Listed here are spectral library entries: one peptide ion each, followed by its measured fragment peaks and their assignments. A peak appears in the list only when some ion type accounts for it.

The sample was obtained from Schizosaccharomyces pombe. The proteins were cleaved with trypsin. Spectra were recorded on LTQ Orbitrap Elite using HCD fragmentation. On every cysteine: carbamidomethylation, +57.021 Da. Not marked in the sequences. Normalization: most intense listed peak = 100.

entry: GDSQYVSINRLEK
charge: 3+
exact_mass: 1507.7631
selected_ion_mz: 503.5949
mzs: [129.1030, 136.0760, 147.1130, 173.0564, 430.2556, 479.7881, 497.5901, 561.3201, 616.8354, 625.3531, 668.8632, 859.5036]
intensities: [19, 14, 16, 14, 20, 49, 24, 100, 28, 27, 64, 22]
ann: ["y1-H2O", "Y immonium", "y1", "b2", "y7++", "y8++", "p-H2O+++", "y9++", "y10-NH3++", "y10++", "y11++", "y7"]
ID confidence: 0.99

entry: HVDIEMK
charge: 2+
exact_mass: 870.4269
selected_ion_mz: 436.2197
mzs: [129.1021, 130.0861, 147.1126, 209.1396, 229.1175, 237.1341, 260.1428, 278.1529, 297.6488, 334.1510, 352.1612, 358.1617, 389.1860, 407.1963, 427.2150, 457.2281, 465.2455, 520.2795, 566.2925, 576.2773, 594.2878, 635.3061, 697.3356, 725.3276, 734.3746]
intensities: [33, 20, 50, 47, 2, 54, 5, 79, 3, 5, 19, 8, 5, 6, 5, 5, 25, 15, 10, 3, 100, 60, 6, 25, 54]
ann: ["y1-H2O", "y1-NH3", "y1", "a2", "DI internal", "b2", "y2-H2O", "y2", "b5++", "b3-H2O", "b3", "DIE internal", "y3-H2O", "y3", "p-H2O++", "VDIE internal", "b4", "y4", "a5", "b5-H2O", "b5", "y5", "a6", "b6", "y6"]
ID confidence: 0.99

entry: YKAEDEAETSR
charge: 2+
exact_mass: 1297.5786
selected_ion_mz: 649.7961
mzs: [136.0754, 175.1189, 262.1512, 275.1379, 292.1650, 345.1921, 346.1797, 363.2010, 492.2425, 563.2792, 568.2641, 607.2701, 640.7912, 641.2888, 692.3189, 736.3146, 807.3466, 918.3771, 936.3885, 989.4025, 1007.4257, 1135.5157]
intensities: [7, 2, 2, 5, 40, 2, 1, 12, 6, 6, 27, 6, 8, 9, 12, 3, 17, 1, 26, 1, 100, 2]
ann: ["Y immonium", "y1", "y2", "b2-NH3", "b2", "b3-H2O", "b3-NH3", "b3", "b4", "y5", "y10++", "b5", "p-H2O++", "p-NH3++", "y6", "b6", "b7", "b8-H2O", "b8", "y9-H2O", "y9", "y10"]
ID confidence: 0.99

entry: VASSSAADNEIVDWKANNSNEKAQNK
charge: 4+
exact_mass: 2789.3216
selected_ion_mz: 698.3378
mzs: [143.1176, 147.0762, 171.1126, 175.0706, 244.0933, 258.1447, 327.1651, 693.8342, 694.0851, 694.3345, 739.6858, 763.3654, 766.3810, 787.0451, 816.0557, 816.3912, 823.8998, 845.0695, 873.4309, 874.0725, 874.4135, 897.7625, 929.9702, 994.4851, 1051.5210, 1109.0286, 1144.5468]
intensities: [58, 11, 89, 11, 16, 19, 12, 24, 40, 30, 18, 44, 16, 35, 30, 53, 27, 25, 45, 50, 100, 18, 32, 11, 15, 24, 20]
ann: ["a2", "SS-CO internal", "b2", "SS internal", "NE internal", "b3", "b4-H2O", "p-H2O++++", "p-NH3++++", "p-NH3++++ 13C", "y19+++", "y20+++", "y13++", "y21+++", "y22+++", "y22+++ 13C", "y14++", "y23+++", "y15++", "y24+++", "y24+++ 13C", "y25+++", "y16++", "y17++", "y18++", "y19++", "b12"]
ID confidence: 0.99